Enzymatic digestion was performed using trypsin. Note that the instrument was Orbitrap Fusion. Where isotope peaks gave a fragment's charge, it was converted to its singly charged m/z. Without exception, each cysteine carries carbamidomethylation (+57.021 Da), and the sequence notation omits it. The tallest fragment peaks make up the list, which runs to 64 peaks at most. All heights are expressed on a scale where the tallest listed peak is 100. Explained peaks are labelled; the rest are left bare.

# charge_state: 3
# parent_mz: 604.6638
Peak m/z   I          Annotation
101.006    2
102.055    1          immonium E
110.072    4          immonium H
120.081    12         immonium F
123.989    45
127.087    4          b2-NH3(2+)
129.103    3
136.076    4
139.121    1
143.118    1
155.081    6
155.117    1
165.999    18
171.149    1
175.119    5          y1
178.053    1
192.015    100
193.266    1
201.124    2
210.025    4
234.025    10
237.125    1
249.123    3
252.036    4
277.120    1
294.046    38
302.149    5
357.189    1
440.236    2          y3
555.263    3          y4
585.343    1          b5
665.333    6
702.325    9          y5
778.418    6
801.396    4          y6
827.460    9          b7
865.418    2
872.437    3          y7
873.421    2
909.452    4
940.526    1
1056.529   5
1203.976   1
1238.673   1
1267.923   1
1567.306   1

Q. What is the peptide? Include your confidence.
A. LRDTVLELAVFDQHR
Est. probability: 0.99

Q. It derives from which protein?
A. Nuclear pore membrane glycoprotein 210-like (NUP210L, Q5VU65), residues 793 to 807.

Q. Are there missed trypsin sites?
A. Missed cleavage count: 1; located after R2.